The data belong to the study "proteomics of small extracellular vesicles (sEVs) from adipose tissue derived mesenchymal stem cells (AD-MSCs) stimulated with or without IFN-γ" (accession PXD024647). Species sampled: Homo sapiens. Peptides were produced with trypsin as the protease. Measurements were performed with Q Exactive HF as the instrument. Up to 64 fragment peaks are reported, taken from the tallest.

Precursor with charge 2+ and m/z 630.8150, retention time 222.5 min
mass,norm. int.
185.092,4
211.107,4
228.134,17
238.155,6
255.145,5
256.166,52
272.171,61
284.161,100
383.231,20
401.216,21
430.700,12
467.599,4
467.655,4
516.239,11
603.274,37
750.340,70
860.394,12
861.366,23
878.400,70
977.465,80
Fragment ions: 272.171 -> y2 +PR | 401.216 -> y3 +E | 516.239 -> y4 +D | 603.274 -> y5 +S | 750.340 -> y6 +F | 878.400 -> y7 +Q | 977.465 -> y8 +V | 185.092 -> b2 +[+27.9949]-VG | 284.161 -> b3 +V | 383.231 -> b4 +V | 255.145 -> y2-NH3 | 860.394 -> y7-H2O | 861.366 -> y7-NH3 | 430.700 -> y7-H2O++ | 256.166 -> a3 | 228.134 -> int VQ
Putative peptide: [+27.9949]-VGVVQFSDEPR
Est. probability: 0.90
Modified residues: formylation on the N-terminus
Formula: C55H85N15O19
Mass error: +0.7 ppm
Bonds covered: 8 of 10
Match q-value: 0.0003
Protein: Collagen alpha-3(VI) chain (COL6A3, P12111)
Residues: 281-291
Neutral mass: 1259.615 Da